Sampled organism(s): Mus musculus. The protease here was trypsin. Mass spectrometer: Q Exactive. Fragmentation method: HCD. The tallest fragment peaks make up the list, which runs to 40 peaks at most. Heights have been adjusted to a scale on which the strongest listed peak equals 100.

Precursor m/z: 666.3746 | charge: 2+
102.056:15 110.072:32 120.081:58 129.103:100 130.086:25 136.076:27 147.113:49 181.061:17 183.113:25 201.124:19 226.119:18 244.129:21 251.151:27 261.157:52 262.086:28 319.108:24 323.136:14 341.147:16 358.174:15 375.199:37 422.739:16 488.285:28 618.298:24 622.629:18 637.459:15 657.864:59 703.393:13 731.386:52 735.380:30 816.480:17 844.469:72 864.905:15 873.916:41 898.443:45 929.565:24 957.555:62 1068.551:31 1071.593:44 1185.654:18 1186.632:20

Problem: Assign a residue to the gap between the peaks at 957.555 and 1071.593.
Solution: Measured gap 114.038 versus residue mass 114.043: a match to asparagine (N).

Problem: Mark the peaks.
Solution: 147.113 -> y1 | 261.157 -> y2 | 375.199 -> y3 | 488.285 -> y4 | 618.298 -> b5 | 731.386 -> b6 | 844.469 -> b7 | 422.739 -> b7²⁺ | 957.555 -> b8 | 1071.593 -> b9 | 129.103 -> y1-H2O | 130.086 -> y1-NH3 | 244.129 -> y2-NH3 | 358.174 -> y3-NH3 | 703.393 -> a6 | 816.480 -> a7 | 929.565 -> a8 | 657.864 -> precursor-NH3²⁺ | 102.056 -> immonium E | 120.081 -> immonium F

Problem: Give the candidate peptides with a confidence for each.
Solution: REGFQLLLNNK - 0.99

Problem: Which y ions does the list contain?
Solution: y1, y2, y3 and y4.

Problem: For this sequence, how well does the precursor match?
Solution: Taking 666.3751 as the calculated m/z, the error equals -0.8 ppm.

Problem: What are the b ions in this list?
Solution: b5, b6, b7, b8 and b9.

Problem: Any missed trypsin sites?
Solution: The enzyme failed to cut after R1, giving a count of 1.